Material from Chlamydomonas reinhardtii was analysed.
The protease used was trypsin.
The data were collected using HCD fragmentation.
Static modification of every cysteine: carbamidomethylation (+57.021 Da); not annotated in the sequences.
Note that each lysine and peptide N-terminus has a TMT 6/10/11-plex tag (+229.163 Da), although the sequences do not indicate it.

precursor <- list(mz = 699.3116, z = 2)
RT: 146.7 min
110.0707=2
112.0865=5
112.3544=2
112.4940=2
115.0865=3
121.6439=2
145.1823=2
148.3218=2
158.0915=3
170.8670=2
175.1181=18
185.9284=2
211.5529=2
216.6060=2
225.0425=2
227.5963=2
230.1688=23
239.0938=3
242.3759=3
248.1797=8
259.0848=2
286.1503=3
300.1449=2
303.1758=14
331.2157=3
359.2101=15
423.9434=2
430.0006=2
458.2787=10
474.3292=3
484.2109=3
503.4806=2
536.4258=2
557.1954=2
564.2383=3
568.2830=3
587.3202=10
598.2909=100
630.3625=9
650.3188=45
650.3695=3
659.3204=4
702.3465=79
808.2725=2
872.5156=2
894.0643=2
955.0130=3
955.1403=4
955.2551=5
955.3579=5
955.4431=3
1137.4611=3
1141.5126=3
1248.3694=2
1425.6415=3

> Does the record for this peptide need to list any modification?
Yes. Modification list: phosphorylation on S6.

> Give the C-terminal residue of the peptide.
Arginine [R].

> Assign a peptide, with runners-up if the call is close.
EVEDPS(ph)EGAR (prob. 0.98)

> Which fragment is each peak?
112.09 imm. R-NH3 | 158.09 y1-NH3 | 175.12 y1 | 230.17 intact tag | 286.15 y3-NH3 | 303.18 y3 | 331.22 a1 | 359.21 b1 | 458.28 b2 | 587.32 b3 | 598.29 y6-H3PO4 | 650.32 precursor-H3PO4++ | 702.35 b4

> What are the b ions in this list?
b1, b2, b3 and b4.

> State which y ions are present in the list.
y1 and y3.

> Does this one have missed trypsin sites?
Zero missed sites.

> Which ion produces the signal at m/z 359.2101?
m/z 359.2101 is b1: the first residue (E), charge 1+.